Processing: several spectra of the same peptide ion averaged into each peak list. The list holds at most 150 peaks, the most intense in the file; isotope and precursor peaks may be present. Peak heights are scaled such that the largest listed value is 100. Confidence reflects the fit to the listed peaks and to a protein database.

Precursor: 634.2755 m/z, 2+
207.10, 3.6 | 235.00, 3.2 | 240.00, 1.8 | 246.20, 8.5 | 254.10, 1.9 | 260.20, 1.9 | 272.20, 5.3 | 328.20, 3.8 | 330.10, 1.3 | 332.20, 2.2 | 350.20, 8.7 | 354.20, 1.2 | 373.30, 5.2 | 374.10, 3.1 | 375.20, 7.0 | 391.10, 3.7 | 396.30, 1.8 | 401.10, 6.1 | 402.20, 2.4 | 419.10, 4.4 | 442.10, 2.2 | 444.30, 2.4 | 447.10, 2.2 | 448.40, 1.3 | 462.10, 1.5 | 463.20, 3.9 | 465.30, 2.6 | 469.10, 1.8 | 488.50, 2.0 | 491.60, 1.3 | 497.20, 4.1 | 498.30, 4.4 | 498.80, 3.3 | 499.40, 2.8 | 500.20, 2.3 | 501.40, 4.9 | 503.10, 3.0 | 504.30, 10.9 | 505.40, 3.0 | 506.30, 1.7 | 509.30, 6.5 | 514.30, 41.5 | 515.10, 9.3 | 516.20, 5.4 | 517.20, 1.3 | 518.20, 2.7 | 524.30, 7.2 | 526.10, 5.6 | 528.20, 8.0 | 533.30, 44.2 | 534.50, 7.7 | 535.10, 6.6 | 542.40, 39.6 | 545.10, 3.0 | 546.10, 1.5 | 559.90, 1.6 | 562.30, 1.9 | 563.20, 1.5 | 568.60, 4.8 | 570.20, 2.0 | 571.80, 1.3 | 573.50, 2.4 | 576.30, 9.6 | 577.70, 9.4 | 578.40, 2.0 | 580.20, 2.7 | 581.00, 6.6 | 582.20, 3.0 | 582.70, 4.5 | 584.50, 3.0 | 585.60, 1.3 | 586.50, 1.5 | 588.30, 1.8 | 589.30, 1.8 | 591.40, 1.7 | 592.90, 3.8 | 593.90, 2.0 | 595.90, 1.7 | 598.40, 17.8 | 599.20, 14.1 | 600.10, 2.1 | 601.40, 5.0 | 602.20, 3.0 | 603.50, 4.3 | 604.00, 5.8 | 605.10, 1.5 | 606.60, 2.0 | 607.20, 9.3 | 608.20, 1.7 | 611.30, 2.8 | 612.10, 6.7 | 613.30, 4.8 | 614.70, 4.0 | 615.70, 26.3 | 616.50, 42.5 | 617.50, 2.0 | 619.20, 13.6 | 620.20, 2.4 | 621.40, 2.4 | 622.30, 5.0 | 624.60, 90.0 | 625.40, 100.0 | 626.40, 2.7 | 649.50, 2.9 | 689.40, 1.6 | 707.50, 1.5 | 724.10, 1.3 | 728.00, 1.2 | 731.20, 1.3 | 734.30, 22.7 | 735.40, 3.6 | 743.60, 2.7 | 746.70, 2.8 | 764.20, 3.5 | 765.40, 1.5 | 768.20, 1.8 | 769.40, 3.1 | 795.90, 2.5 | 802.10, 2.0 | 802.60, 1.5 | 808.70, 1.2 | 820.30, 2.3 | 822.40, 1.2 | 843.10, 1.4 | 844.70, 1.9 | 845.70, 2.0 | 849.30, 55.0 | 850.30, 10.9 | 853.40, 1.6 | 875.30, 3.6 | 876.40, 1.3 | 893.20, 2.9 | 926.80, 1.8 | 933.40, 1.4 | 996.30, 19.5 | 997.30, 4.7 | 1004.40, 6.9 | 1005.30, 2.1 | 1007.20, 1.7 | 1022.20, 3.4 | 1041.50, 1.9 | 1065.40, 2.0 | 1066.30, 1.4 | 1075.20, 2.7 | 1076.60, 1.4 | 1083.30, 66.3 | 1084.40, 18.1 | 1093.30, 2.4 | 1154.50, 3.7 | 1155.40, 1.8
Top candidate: LASFDDDEEAR (prob. 99%)
Mods: none | Elemental formula: C52H78N14O23 | Calculated monoisotopic mass: 1266.5364 Da | Bond coverage: 10 of 10 | Protein match: U1 snRNP-associated protein usp107 (usp107, Q8WZK0) | Taxon: Schizosaccharomyces pombe | Stretches of unproven order: none
Marked peaks: y2 (246.20); b3 (272.20); y3 (375.20); b4 (419.10); y4 (504.30); y4 13C (505.40); y9-H2O^2+ (533.30); y9^2+ (542.40); y10^2+ (577.70); y5 (619.20); y5 13C (620.20); precursor-H2O^2+ (625.40); y6 (734.30); y6 13C (735.40); b7 (764.20); y7 (849.30); y7 13C (850.30); b8-H2O (875.30); b8-H2O 13C (876.40); b8 (893.20); y8 (996.30); y8 13C (997.30); b9-H2O (1004.40); b9-H2O 13C (1005.30); y9 (1083.30); y9 13C (1084.40); b10 (1093.30); y10 (1154.50); y10 13C (1155.40)

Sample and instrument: The sample is from Schizosaccharomyces pombe. MS2 fragmentation method: CID. The fragment scans are low resolution (about ±0.5 m/z).